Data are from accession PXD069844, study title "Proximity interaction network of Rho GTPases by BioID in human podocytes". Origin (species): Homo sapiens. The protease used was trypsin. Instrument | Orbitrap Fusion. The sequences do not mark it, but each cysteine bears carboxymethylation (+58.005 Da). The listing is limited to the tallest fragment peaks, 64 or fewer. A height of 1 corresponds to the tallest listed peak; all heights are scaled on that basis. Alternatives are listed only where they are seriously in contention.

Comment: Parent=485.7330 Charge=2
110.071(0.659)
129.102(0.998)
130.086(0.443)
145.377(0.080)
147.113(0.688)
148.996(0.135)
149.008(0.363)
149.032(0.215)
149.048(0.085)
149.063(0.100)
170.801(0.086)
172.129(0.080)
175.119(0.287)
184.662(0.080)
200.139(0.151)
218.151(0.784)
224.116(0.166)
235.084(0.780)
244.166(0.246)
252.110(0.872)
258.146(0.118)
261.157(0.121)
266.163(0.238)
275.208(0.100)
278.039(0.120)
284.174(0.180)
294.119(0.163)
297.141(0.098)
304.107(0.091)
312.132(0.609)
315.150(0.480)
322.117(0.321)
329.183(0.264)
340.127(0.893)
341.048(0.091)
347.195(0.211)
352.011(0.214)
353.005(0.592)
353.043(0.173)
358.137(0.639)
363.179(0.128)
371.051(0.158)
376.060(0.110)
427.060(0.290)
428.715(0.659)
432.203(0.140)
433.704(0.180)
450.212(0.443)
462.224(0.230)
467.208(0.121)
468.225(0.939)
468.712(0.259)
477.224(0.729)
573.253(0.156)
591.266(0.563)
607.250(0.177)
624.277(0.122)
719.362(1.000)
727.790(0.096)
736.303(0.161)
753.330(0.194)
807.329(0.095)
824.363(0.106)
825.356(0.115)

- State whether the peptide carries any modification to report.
  No reportable modification.

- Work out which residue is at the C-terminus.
  Lysine (K)

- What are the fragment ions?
  y1 = 147.113 | y2 = 218.151 | y3 = 347.195 | y4 = 462.224 | y5 = 591.266 | y6 = 719.362 | y7 2+ = 428.715 | b2 = 252.110 | b5 = 624.277 | b6 = 753.330 | b7 = 824.363 | y1-H2O = 129.102 | y1-NH3 = 130.086 | y2-H2O = 200.139 | y3-H2O = 329.183 | y5-H2O = 573.253 | b2-NH3 = 235.084 | b3-NH3 = 363.179 | b5-NH3 = 607.250 | b6-NH3 = 736.303 | b7-NH3 = 807.329 | a2 = 224.116 | precursor-NH3 2+ = 477.224 | int KE = 258.146 | int HK = 266.163 | imm(H) = 110.071

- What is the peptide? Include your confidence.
  1. NHKEDEAK (high)